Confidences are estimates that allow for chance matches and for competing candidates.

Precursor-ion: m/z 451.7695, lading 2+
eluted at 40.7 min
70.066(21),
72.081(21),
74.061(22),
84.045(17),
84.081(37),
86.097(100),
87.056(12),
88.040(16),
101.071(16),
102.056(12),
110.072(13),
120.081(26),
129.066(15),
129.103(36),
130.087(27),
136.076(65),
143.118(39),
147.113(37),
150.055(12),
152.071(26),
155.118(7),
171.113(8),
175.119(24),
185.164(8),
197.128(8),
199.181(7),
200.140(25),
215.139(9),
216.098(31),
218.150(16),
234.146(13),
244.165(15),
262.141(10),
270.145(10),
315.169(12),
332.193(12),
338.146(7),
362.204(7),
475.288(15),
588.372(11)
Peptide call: TNVILQSK (0.99)
Modifications: none
Monoisotopic mass: 901.5233 Da
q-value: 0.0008
From protein: Nucleoporin_N domain-containing protein (npp-8, Q95Y15)
Location: 991-998
Taxon: Caenorhabditis elegans
Observed mass: 901.524 Da
Stretches of unproven order: T1-N2
Explained peaks:
70.066(21) (unassigned),
72.081(21) (V immonium),
74.061(22) (a1),
84.045(17) (Q-NH3 immonium),
84.081(37) (K-NH3 immonium),
86.097(100) (L/I immonium),
87.056(12) (N immonium),
88.040(16) (unassigned),
101.071(16) (Q immonium),
102.056(12) (unassigned),
110.072(13) (unassigned),
120.081(26) (unassigned),
129.066(15) (unassigned),
129.103(36) (y1-H2O),
130.087(27) (y1-NH3),
136.076(65) (unassigned),
143.118(39) (unassigned),
147.113(37) (y1),
150.055(12) (unassigned),
152.071(26) (unassigned),
155.118(7) (unassigned),
171.113(8) (unassigned),
175.119(24) (unassigned),
185.164(8) (unassigned),
197.128(8) (unassigned),
199.181(7) (unassigned),
200.140(25) (unassigned),
215.139(9) (unassigned),
216.098(31) (b2),
218.150(16) (unassigned),
234.146(13) (y2),
244.165(15) (unassigned),
262.141(10) (unassigned),
270.145(10) (unassigned),
315.169(12) (b3),
332.193(12) (unassigned),
338.146(7) (unassigned),
362.204(7) (y3),
475.288(15) (y4),
588.372(11) (y5)

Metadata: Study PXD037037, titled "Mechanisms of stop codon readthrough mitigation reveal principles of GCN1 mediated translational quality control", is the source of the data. The study covers Caenorhabditis elegans and Homo sapiens. Proteolysis: trypsin. The peptide ions were fragmented by HCD; the mass spectrometer was Q Exactive HF.